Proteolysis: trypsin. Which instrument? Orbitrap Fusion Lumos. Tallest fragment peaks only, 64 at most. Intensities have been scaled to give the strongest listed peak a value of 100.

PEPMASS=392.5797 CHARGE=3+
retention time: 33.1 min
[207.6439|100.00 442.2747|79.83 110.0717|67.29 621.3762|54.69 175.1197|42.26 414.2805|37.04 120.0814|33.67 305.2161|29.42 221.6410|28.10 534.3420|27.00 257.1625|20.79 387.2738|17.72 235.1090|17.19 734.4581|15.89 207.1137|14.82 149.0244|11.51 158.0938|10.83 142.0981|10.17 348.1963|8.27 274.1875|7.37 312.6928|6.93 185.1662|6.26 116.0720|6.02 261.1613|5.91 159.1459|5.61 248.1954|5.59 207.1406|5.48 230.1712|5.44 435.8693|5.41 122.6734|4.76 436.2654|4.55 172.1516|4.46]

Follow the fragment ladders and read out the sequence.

The precursor is at m/z 392.5797, its charge is 3+, and its neutral mass is 1174.717 Da.

From a start of water plus a proton (19.018), the y ions read from the C-terminal end:
y1 175.1197: +156.1019 = R
y2 274.1875: +99.0678 = V
y3 387.2738: +113.0863 = L/I
y4 534.3420: +147.0682 = F
y5 621.3762: +87.0342 = S
y6 734.4581: +113.0819 = L/I
From the last y ion to the whole peptide (MH+): 441.27 = H with the terminal +304.21

Peptide matched to the spectrum: (tmtpro)-HLSFIVR, computed mass 1174.715 Da. The masses do not tell L from I, so that choice is not read from the ladders.

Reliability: confident
Explained peaks: imm. H = 110.07 | imm. F = 120.08 | y1-17 = 158.09 | y1 = 175.12 | SF-28 internal = 207.11 | b1^2+ = 221.64 | SF internal = 235.11 | y2-17 = 257.16 | FI internal = 261.16 | y2 = 274.19 | cleaved tag = 305.22 | b3-18^2+ = 312.69 | y3 = 387.27 | a1 = 414.28 | b1 = 442.27 | y4 = 534.34 | y5 = 621.38 | y6 = 734.46